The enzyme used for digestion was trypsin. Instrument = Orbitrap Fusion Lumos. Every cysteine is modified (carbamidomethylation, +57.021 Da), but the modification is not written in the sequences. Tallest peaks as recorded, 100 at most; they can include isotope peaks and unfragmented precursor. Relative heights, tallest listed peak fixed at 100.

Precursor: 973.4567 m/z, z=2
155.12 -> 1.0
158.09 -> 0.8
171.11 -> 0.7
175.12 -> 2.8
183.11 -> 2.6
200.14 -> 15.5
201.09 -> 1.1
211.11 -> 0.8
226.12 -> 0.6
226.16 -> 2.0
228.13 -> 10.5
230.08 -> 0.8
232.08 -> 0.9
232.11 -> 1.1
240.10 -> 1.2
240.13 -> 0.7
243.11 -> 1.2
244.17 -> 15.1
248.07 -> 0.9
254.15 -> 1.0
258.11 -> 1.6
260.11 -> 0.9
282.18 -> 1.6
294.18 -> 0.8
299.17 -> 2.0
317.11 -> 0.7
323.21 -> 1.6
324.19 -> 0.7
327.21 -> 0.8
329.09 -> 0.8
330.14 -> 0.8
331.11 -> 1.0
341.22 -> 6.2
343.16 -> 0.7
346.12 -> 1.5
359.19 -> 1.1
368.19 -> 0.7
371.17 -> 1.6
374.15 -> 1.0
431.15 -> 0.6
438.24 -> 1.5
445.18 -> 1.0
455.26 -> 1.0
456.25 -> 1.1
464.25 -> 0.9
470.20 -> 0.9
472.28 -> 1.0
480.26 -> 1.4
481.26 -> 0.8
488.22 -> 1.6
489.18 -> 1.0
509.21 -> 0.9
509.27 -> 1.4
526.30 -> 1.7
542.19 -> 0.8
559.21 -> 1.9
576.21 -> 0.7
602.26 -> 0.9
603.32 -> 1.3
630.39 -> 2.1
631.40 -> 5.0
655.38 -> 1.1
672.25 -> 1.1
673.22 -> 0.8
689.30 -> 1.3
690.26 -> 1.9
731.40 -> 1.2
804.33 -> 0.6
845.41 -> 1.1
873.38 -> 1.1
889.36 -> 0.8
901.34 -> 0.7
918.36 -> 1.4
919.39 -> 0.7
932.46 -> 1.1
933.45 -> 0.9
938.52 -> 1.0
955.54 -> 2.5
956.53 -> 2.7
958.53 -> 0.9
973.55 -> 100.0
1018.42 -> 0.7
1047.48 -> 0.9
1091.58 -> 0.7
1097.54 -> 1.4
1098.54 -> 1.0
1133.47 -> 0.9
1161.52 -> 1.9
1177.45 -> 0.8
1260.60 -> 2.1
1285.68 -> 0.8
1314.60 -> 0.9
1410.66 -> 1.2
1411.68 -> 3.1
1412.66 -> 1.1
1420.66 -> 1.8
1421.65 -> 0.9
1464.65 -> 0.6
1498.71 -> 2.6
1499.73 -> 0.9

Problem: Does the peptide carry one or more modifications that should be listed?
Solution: No, nothing to report.

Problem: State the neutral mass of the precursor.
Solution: 1944.899 Da, found by subtracting 1.00728 from the m/z and multiplying the difference by 2.

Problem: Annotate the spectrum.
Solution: a2 (200.14) | b2-NH3 (211.11) | y2-H2O (226.16) | b2 (228.13) | int. ND (230.08) | int. AC (232.08) | int. CV-CO (232.11) | int. NQ (243.11) | y2 (244.17) | int. CV (260.11) | int. LNA (299.17) | int. NDS (317.11) | b3-H2O (323.21) | b3-NH3 (324.19) | int. SNQ (330.14) | b3 (341.22) | int. NAC (346.12) | y3 (359.19) | int. CVN (374.15) | int. NDSN (431.15) | b4-NH3 (438.24) | b4 (455.26) | y4 (472.28) | int. QMLD (488.22) | int. CVND (489.18) | b5-NH3 (509.27) | b5 (526.30) | y5 (603.32) | y7 (845.41) | y8 (932.46) | y9 (1047.48) | y10 (1161.52) | y11 (1260.60)

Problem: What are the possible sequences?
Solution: NLLNACVNDSNQMLDPK
Conf.: firm, 99%

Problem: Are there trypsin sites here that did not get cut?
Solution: No missed sites.

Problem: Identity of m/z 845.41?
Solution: What appears at m/z 845.41 is y7, namely the last 7 residues (NQMLDPK), charge 1+.

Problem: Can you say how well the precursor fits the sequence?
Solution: Calculated m/z: 973.4589; error: -2.3 ppm.

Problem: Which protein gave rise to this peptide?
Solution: Uncharacterized protein (g.25547, A0A1B6FC61, Cuerna arida), residues 260 to 276 (shared; other genes: 4).